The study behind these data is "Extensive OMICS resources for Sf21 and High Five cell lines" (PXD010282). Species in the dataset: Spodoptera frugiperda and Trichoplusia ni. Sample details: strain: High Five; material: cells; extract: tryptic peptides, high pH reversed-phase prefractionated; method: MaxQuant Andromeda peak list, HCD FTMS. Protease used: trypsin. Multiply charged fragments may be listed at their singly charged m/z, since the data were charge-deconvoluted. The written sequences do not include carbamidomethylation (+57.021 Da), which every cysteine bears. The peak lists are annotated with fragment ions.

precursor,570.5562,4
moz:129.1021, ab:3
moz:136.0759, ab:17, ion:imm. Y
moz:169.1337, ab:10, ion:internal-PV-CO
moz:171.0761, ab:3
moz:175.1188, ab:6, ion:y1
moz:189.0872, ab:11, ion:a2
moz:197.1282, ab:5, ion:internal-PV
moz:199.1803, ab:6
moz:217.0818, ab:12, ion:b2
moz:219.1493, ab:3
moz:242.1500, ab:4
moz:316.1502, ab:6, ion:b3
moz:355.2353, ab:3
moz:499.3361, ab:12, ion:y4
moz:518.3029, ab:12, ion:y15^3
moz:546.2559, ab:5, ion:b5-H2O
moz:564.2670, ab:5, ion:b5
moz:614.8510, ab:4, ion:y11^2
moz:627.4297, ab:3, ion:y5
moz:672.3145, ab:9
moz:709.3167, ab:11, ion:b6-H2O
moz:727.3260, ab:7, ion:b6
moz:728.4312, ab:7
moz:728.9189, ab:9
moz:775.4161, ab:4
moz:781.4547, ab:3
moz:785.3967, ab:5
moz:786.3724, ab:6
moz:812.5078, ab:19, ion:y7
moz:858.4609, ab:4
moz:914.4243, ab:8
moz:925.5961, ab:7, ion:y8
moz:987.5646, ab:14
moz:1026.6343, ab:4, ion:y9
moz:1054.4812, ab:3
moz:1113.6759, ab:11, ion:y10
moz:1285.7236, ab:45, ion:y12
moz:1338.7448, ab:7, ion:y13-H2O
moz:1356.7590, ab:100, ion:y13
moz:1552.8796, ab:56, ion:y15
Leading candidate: SEVFTYPVAGDSTLGQKPVKR
Probability correct: 0.99
Modified residues: none; Theoretical neutral mass: 2278.1957 Da; Error: -0.0 ppm; Intensity explained: 80%; Precursor neutral mass: 2278.196 Da